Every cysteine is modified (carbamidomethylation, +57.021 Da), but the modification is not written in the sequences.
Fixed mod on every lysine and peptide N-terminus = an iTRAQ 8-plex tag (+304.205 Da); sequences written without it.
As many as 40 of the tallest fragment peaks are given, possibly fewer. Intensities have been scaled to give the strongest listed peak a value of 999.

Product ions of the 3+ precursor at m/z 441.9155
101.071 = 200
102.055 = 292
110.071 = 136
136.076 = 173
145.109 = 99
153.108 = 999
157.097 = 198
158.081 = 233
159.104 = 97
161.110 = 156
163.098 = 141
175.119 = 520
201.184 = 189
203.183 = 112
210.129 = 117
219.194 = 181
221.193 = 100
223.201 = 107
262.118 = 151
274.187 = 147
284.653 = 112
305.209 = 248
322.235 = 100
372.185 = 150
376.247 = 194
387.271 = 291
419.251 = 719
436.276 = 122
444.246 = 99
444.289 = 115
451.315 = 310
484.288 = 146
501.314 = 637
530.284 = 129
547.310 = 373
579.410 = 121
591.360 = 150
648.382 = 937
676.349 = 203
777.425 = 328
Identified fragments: 175.119 -> y1; 274.187 -> y2; 387.271 -> y3; 501.314 -> y4; 648.382 -> y5; 777.425 -> y6; 419.251 -> b1; 547.310 -> b2; 484.288 -> y4-NH3; 530.284 -> b2-NH3; 262.118 -> int FN; 101.071 -> imm(Q); 102.055 -> imm(E)
Top candidate: NQEFNLVR [99%]
Calculated monoisotopic mass: 1322.7250 Da | Mass error: -0.2 ppm | Share of listed intensity explained: 50% | Backbone bonds with an ion: 7 of 7 | Protein match: Uncharacterized protein (PTTT1_LOCUS29220, A0A8J9SPE2) | Residues: 206-213 | Taxon: Phaeodactylum tricornutum | Precursor neutral mass: 1322.725 Da

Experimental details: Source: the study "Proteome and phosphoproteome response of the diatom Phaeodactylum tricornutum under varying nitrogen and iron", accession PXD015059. Organism: Phaeodactylum tricornutum. Recorded for this sample: material: cells. The protease used was trypsin. The instrument was LTQ Orbitrap Velos.